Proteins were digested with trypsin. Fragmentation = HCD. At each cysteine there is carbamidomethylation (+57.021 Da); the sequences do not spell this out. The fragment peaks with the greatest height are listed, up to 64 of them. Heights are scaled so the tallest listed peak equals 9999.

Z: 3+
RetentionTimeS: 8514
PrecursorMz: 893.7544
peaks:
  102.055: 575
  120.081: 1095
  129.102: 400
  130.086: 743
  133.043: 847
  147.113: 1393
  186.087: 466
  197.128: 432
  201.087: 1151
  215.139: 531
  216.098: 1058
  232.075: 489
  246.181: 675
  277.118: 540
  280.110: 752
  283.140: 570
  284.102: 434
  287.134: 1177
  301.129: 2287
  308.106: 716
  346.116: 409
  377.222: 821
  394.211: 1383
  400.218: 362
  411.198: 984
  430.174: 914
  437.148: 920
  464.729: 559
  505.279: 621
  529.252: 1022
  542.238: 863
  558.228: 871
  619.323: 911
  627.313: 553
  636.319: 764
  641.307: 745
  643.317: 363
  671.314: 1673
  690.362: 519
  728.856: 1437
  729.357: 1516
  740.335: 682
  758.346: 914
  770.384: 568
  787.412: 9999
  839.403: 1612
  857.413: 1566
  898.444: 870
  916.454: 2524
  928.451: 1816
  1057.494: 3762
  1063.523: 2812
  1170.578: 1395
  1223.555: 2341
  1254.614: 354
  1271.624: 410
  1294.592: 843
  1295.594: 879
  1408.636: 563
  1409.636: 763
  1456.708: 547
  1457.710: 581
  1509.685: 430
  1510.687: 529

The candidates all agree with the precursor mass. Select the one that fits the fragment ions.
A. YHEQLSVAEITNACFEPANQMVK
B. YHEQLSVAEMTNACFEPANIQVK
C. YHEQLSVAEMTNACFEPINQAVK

Choice A (YHEQLSVAEITNACFEPANQMVK). Counting the matched b and y ions gives 29 for A, 12 for B and 12 for C.

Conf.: 99%
Assigned peaks:
| m/z | ion |
|---|---|
| 147.113 | y1 |
| 246.181 | y2 |
| 377.222 | y3 |
| 505.279 | y4 |
| 619.323 | y5 |
| 690.362 | y6 |
| 787.412 | y7 |
| 394.211 | y7++ |
| 916.454 | y8 |
| 1063.523 | y9 |
| 1223.555 | y10 |
| 1294.592 | y11 |
| 1408.636 | y12 |
| 1509.685 | y13 |
| 301.129 | b2 |
| 430.174 | b3 |
| 558.228 | b4 |
| 671.314 | b5 |
| 758.346 | b6 |
| 857.413 | b7 |
| 928.451 | b8 |
| 464.729 | b8++ |
| 1057.494 | b9 |
| 529.252 | b9++ |
| 1170.578 | b10 |
| 1271.624 | b11 |
| 636.319 | b11++ |
| 1456.708 | b13 |
| 728.856 | b13++ |
| 129.102 | y1-H2O |
| 130.086 | y1-NH3 |
| 770.384 | y7-NH3 |
| 898.444 | y8-H2O |
| 740.335 | b6-H2O |
| 839.403 | b7-H2O |
| 627.313 | b11-H2O++ |
| 643.317 | a5 |
| 186.087 | int(NA) |
| 197.128 | int(IT-H2O) |
| 201.087 | int(AE) |
| 215.139 | int(IT) |
| 216.098 | int(TN) |
| 232.075 | int(AC) |
| 277.118 | int(FE) |
| 280.110 | int(CF-CO) |
| 283.140 | int(PAN) |
| 287.134 | int(TNA) |
| 308.106 | int(CF) |
| 346.116 | int(NAC) |
| 400.218 | int(ITNA) |
| 411.198 | int(PANQ) |
| 437.148 | int(CFE) |
| 542.238 | int(PANQM) |
| 641.307 | int(PANQMV) |
| 102.055 | immonium E |
| 120.081 | immonium F |
| 133.043 | immonium C(cam) |
| 729.357 | b13++ 13C |
| 1295.594 | y11 13C |
| 1409.636 | y12 13C |
| 1457.710 | b13 13C |
| 1510.687 | y13 13C |